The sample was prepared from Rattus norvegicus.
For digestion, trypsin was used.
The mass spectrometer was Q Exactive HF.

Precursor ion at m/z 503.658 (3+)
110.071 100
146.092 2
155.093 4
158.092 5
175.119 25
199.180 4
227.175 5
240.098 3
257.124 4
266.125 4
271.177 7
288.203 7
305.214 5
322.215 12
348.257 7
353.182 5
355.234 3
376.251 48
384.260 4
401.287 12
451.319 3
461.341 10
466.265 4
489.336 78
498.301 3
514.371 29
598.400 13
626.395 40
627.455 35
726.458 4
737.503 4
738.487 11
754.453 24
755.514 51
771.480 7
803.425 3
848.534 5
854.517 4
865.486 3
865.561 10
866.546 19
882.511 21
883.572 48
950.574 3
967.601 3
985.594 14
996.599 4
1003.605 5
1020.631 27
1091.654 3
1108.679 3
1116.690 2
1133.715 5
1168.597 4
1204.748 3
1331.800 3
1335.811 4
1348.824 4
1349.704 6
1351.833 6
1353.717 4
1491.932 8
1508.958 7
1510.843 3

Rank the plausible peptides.
(tmtpro)-AIHQQILLLR
Match probability: 99%

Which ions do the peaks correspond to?
m/z 110.071: imm. H
m/z 489.336: b_2
m/z 755.514: y_6
m/z 376.251: b_1
m/z 883.572: y_7
m/z 626.395: b_3
m/z 627.455: y_5
m/z 514.371: y_4
m/z 1020.631: y_8
m/z 175.119: y_1
m/z 754.453: b_4
m/z 882.511: b_5
m/z 866.546: y_7-17
m/z 598.400: a_3
m/z 401.287: y_3
m/z 738.487: y_6-17
m/z 461.341: a_2
m/z 1508.958: prec
m/z 271.177: y_2-17
m/z 348.257: a_1
m/z 288.203: y_2
m/z 227.175: internal IL
m/z 1133.715: y_9
m/z 1003.605: y_8-17
m/z 305.214: tag ion
m/z 158.092: y_1-17
m/z 266.125: internal HQ
m/z 726.458: a_4
m/z 384.260: y_3-17
m/z 854.517: a_5
m/z 257.124: internal QQ
m/z 199.180: internal IL-28
m/z 1108.679: b_7
m/z 355.234: internal QIL
m/z 865.486: b_5-17
m/z 498.301: b_6^2+
m/z 1204.748: b_8-17
m/z 1091.654: b_7-17
m/z 1116.690: y_9-17

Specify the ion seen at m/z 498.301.
m/z 498.301 represents b_6^2+, namely the first 6 residues (AIHQQI), charge 2+.

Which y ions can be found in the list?
y1, y2, y3, y4, y5, y6, y7, y8 and y9.

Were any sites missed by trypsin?
It has none.